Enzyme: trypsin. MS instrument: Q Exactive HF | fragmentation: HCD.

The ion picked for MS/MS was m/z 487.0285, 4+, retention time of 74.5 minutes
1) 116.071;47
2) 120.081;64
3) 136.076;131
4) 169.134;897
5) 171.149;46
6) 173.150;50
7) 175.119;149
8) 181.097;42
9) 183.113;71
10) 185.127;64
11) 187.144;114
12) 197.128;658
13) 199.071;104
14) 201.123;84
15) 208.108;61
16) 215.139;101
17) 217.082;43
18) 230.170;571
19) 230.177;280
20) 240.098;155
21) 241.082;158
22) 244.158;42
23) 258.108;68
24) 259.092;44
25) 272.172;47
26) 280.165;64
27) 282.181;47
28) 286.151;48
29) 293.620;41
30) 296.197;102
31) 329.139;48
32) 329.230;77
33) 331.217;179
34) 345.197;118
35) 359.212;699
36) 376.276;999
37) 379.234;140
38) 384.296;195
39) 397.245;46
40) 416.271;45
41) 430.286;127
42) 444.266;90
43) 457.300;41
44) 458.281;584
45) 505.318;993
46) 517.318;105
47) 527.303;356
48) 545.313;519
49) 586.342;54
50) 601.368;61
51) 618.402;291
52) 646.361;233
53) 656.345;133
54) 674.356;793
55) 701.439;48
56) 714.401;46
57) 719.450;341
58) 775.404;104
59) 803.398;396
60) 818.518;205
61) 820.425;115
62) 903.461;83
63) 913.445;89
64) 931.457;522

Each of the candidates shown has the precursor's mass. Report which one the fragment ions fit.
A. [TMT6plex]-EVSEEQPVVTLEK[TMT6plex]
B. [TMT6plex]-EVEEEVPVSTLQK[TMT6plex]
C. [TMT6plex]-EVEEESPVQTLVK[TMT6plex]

Selected: A, [TMT6plex]-EVSEEQPVVTLEK[TMT6plex].

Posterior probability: 0.99
Fragment annotation:
169.134	int PV-CO
183.113	int VT-H2O
187.144	int TL-CO
197.128	int PV
199.071	int SE-H2O
201.123	int VT
215.139	int TL
217.082	int SE
230.170	tag ion
240.098	int EQ-H2O
241.082	int EE-H2O
244.158	y2-H2O²⁺
258.108	int EQ
259.092	int EE
296.197	int PVV
331.217	a1
359.212	b1
376.276	y1
397.245	int PVVT
430.286	a2
458.281	b2
505.318	y2
517.318	a3
527.303	b3-H2O
545.313	b3
618.402	y3
646.361	a4
656.345	b4-H2O
674.356	b4
701.439	y4-H2O
719.450	y4
775.404	a5
803.398	b5
818.518	y5
903.461	a6
913.445	b6-H2O
931.457	b6